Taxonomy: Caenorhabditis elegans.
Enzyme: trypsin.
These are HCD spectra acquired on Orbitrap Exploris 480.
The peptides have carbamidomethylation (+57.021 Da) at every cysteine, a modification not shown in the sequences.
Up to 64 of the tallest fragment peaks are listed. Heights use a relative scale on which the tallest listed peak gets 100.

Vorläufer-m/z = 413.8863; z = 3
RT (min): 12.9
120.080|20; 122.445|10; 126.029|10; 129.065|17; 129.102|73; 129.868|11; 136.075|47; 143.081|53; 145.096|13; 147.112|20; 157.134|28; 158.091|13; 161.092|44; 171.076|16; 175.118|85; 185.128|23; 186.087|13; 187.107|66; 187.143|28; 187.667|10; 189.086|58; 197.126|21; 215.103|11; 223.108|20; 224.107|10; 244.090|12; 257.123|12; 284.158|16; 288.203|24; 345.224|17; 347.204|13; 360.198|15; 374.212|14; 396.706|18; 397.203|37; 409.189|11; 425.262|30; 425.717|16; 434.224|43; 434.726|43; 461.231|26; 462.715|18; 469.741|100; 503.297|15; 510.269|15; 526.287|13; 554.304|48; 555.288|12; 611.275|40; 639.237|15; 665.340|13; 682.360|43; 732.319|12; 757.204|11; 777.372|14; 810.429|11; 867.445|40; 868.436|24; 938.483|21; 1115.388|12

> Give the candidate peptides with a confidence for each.
STIAGQQEHIR, 99%

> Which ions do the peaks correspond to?
469.741 y8(2+), 175.118 y1, 189.086 b2, 554.304 y4, 161.092 a2, 682.360 y5, 434.726 y7(2+) isotope, 434.224 y7(2+), 867.445 y7, 397.203 y6-NH3(2+), 425.262 y3, 157.134 internal IA-CO, 461.231 y8-NH3(2+), 288.203 y2, 185.128 internal IA, 938.483 y8, 396.706 y6-H2O(2+), 129.065 internal AG, 171.076 b2-H2O, 425.717 y7-NH3(2+), 284.158 b3-H2O, 526.287 y9(2+), 158.091 y1-NH3, 665.340 y5-NH3, 186.087 internal GQ, 257.123 internal QQ, 810.429 y6

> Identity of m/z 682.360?
The m/z 682.360 peak is y5, meaning the last 5 residues (QEHIR), charge 1+.

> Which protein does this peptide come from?
JAKMIP_CC3 domain-containing protein (C14H10.2, G5EDI1), residues 297 to 307.

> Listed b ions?
b2.